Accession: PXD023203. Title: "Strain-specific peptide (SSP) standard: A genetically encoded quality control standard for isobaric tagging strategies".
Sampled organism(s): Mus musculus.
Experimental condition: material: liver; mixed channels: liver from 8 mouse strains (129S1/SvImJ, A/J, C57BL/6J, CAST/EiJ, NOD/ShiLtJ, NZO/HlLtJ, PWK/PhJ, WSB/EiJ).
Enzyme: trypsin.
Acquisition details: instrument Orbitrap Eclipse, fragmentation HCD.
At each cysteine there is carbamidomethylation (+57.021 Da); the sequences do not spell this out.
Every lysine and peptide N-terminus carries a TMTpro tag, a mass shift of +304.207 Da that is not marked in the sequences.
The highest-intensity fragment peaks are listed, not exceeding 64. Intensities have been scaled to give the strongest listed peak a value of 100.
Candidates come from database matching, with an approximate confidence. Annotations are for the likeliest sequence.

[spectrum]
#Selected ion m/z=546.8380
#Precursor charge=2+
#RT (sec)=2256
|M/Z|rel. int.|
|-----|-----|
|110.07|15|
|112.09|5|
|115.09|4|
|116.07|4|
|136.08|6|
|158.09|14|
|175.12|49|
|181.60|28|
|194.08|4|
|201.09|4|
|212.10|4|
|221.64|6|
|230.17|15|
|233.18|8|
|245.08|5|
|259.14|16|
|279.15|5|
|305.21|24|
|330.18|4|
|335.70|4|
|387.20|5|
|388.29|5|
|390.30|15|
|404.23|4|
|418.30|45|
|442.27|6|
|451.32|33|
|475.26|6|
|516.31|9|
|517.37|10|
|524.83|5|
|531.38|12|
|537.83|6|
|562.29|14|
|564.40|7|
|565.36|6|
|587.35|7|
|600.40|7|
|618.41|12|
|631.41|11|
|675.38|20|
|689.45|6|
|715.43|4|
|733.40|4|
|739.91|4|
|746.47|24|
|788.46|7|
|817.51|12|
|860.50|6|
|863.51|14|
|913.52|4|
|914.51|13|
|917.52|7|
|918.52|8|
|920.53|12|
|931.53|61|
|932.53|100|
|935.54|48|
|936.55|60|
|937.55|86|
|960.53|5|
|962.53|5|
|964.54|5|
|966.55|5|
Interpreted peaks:
175.12 → y1 +R
404.23 → y4 +GAT
475.26 → y5 +A
562.29 → y6 +S
675.38 → y7 +L
418.30 → b1 +L
531.38 → b2 +L
618.41 → b3 +S
689.45 → b4 +A
746.47 → b5 +G
817.51 → b6 +A
158.09 → y1-NH3
259.14 → y2-NH3
330.18 → y3-NH3
387.20 → y4-NH3
600.40 → b3-H2O
390.30 → a1
537.83 → prec-H2O(2+)
112.09 → immonium R-NH3
305.21 → tag ion
Likeliest peptide: LLSAGATR 0.99
Modified residues: only the fixed ones; Molecular formula: C41[13C]7H86N12[15N]2O14; Precursor mass error: -0.8 ppm; Explained intensity: 31%; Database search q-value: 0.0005; Neutral mass: 1091.661 Da; Order taken from the database: none